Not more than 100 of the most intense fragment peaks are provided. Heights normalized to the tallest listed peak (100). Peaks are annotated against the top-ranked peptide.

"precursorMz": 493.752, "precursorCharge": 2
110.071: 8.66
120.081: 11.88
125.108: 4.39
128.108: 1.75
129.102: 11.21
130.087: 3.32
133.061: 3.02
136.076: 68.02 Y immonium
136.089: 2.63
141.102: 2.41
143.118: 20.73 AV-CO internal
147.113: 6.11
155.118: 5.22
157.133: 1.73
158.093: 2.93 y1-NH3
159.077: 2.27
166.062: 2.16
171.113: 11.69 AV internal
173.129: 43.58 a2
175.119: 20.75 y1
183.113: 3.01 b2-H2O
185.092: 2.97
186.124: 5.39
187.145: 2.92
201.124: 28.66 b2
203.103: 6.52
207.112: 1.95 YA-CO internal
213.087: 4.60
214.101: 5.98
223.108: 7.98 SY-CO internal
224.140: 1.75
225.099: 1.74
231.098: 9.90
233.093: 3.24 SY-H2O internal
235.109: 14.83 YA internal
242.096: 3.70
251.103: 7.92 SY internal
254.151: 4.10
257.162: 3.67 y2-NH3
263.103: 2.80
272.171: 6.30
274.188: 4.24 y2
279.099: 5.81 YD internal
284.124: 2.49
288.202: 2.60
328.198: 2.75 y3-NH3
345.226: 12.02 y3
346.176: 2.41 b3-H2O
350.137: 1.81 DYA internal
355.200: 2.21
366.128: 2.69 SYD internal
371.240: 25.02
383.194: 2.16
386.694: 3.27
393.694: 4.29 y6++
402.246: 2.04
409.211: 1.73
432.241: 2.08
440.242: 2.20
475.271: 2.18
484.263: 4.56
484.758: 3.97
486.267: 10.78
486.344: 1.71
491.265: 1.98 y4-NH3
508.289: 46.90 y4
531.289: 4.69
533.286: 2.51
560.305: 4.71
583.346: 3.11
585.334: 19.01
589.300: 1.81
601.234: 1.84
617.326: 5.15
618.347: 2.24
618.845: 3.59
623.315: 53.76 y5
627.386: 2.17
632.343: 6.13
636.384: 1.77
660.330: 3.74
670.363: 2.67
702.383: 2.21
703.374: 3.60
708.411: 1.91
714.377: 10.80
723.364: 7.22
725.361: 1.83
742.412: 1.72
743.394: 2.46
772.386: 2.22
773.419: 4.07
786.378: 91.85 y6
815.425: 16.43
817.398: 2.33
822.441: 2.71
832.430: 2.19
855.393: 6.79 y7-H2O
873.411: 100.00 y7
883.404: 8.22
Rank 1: LSYDYAVR (0.99)
Mods: none
Elemental formula: C45H67N11O14
Share of listed intensity explained: 64%
Backbone bonds with an ion: 7 of 7
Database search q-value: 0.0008
Protein match: Prenylcysteine oxidase 1 (Pcyox1, Q9CQF9)
Position in protein: 423-430
Termini: one end was not made by the enzyme
Order not fixed by the main ion series: none

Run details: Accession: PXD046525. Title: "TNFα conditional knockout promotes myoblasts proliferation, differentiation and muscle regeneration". Sample origin: Mus musculus. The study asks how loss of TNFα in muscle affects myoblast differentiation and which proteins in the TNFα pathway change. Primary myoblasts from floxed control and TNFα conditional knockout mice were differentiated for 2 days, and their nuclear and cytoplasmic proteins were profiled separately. The sample: material: primary myoblasts; genotype: floxed control (Tnf flox); time: 2 days differentiation; extract: cytoplasmic protein fraction. Digestion was done with trypsin. MS/MS on Orbitrap Exploris 480, fragmentation by HCD.